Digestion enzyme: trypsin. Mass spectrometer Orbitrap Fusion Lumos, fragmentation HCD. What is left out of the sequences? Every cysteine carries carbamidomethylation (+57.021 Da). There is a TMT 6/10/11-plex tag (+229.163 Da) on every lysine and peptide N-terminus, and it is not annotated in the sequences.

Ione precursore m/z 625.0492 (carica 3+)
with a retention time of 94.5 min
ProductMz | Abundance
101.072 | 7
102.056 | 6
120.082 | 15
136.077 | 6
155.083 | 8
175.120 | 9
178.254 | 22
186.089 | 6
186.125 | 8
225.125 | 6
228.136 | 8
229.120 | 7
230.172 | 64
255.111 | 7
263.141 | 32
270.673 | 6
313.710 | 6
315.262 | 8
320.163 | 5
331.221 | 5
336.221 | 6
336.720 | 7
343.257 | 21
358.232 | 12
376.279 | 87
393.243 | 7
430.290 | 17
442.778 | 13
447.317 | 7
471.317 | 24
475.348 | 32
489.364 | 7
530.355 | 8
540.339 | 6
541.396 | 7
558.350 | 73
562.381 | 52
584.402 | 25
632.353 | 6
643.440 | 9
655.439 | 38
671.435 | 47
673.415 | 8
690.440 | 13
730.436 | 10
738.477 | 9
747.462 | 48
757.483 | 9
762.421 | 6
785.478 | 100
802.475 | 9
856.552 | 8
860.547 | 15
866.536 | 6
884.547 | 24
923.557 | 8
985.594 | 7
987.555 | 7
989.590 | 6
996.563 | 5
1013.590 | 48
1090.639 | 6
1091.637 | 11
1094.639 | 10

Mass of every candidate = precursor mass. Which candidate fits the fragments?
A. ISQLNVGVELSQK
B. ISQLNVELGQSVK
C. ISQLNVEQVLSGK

The answer is B, ISQLNVELGQSVK. Looking at matched b and y ions, we get 8 for A, 14 for B and 10 for C.

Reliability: near certain, 99%
Ions assigned: 785.478 b5+, 376.279 y1+, 558.350 b3+, 230.172 whole tag, 562.381 y3+, 1013.590 b7+, 747.462 y5+, 671.435 b4+, 475.348 y2+, 884.547 b6+, 343.257 b1+, 430.290 b2+, 860.547 y6+, 690.440 y4+, 730.436 y5-NH3+, 643.440 a4+, 757.483 a5+, 315.262 a1+, 673.415 y4-NH3+, 228.136 LN internal, 530.355 a3+, 856.552 a6+, 985.594 a7+, 229.120 VE internal, 101.072 immonium Q, 336.720 y4-H2O++, 186.089 GQ internal, 866.536 b6-H2O+, 540.339 b3-H2O+, 989.590 y7+, 102.056 immonium E, 996.563 b7-NH3+